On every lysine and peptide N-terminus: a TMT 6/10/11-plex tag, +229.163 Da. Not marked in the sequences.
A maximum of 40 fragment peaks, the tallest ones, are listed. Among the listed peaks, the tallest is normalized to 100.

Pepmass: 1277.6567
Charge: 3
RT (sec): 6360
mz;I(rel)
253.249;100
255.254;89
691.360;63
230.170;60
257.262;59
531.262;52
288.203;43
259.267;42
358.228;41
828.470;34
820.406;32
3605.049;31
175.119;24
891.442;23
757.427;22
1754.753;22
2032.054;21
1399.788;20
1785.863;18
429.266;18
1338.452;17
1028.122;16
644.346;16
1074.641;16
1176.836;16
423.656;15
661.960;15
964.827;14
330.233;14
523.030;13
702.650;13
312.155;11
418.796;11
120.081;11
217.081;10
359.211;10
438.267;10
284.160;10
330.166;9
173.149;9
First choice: QAFDEAISELDTLNEESYKDSTLIMQLLR
Estimated confidence: probable, 90%
Also possible: none in contention
Modified residues: only the fixed ones; Molecular formula: C162[13C]8H274N38[15N]2O57S; Precursor error: -5.7 ppm; Matched intensity: 34%; Cleavages seen: 8 of 28; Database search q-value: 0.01; Protein match: 14-3-3 domain-containing protein (KIW84_057614, A0A9D4X6D3); Residues: 200-228; Stretches of unproven order: F3-D4, I7-D20, S21-L27
Fragment annotation:
- 175.119: y1 +R
- 288.203: y2 +L
- 1074.641: y9
- 358.228: b1 +Q
- 429.266: b2 +A
- 691.360: b4 +FD
- 820.406: b5 +E
- 891.442: b6 +A
- 330.233: a1
- 312.155: internal-ISE-18
- 330.166: internal-ISE
- 120.081: Imm-F
- 230.170: tag ion

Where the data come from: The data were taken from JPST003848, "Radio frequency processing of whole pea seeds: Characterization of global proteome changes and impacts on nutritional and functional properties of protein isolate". Sample origin: Lathyrus oleraceus subsp. oleraceus. Sample conditions: material: seed protein isolate. enzyme=trypsin. Data acquired on Q Exactive.